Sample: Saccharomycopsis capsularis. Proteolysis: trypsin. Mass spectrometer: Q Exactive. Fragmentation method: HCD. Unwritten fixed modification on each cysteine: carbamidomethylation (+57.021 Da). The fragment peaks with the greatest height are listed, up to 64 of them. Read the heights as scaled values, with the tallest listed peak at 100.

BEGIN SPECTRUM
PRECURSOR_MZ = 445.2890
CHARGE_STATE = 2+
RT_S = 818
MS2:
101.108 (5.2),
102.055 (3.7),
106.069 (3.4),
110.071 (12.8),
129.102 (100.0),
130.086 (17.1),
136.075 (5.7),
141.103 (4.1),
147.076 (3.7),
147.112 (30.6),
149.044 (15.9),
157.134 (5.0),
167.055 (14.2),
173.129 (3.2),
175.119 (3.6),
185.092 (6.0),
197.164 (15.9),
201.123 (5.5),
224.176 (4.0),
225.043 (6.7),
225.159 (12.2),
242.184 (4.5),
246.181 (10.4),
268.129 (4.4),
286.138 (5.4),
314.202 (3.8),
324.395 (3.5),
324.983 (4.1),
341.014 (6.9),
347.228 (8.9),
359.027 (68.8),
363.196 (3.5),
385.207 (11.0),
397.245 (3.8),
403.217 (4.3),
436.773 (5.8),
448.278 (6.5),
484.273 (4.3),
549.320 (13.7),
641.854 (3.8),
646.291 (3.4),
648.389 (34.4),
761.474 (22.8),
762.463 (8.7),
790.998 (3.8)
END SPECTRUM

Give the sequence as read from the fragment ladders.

Precursor record: m/z 445.2890 | charge 2+ | neutral mass 888.563 Da.

y ions: C-terminus first, starting mass water plus a proton (19.018):
y1 147.112: +128.094 = K
y2 246.181: +99.069 = V
y3 347.228: +101.047 = T
y4 448.278: +101.050 = T
y5 549.320: +101.042 = T
y6 648.389: +99.069 = V
y7 761.474: +113.085 = L/I
The whole peptide (MH+) lies 128.10 above the last y ion, matching K

The matching peptide is KLVTTTVK; 888.564 Da is its calculated mass. Telling L from I takes more than these masses.

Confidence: near certain
Peak identities: a_1 (101.11) | y_1-18 (129.10) | y_1-17 (130.09) | y_1 (147.11) | b_2-18 (224.18) | b_2-17 (225.16) | b_2 (242.18) | y_2 (246.18) | y_3 (347.23) | int VTTT (403.22) | p-17(2+) (436.77) | y_4 (448.28) | y_5 (549.32) | y_6 (648.39) | y_7 (761.47)